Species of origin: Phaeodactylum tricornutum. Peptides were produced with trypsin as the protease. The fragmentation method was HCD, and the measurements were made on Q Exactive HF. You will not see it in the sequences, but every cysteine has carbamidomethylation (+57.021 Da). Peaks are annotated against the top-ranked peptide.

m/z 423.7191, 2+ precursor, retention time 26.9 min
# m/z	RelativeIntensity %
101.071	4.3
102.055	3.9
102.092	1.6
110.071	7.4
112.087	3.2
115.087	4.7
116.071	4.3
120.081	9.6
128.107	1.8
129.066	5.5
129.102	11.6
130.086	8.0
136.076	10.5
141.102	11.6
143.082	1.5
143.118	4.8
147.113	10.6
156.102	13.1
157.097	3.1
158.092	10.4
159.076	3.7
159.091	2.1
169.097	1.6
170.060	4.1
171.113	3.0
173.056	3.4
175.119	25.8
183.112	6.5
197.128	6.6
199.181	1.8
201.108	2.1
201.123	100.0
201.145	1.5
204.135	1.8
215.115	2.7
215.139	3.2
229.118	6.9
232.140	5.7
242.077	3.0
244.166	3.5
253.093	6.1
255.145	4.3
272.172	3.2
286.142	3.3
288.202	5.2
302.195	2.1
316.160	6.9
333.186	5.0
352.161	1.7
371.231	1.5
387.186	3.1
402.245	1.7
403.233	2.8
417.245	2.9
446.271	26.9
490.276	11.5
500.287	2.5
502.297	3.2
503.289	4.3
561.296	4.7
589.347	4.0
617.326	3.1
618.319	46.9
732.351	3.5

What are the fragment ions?
immonium R-NH3 112.087, IG-CO internal 143.118, y1-NH3 158.092, TG internal 159.076, IG internal 171.113, GD internal 173.056, y1 175.119, LT-H2O internal 197.128, a2 201.123, y2-NH3 215.115, LT internal 215.139, b2 229.118, y2 232.140, b3 286.142, y3-NH3 316.160, y3 333.186, GDLT internal 387.186, y4 446.271, y5 561.296, y6 618.319

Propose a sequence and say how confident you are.
DIGDLTGR, 99%

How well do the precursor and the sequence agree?
theoretical_mz=423.7194; error=-0.8 ppm.

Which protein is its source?
6-phosphogluconate dehydrogenase, decarboxylating (PTTT1_LOCUS53781, A0A8J9TGI3), residues 270 to 277.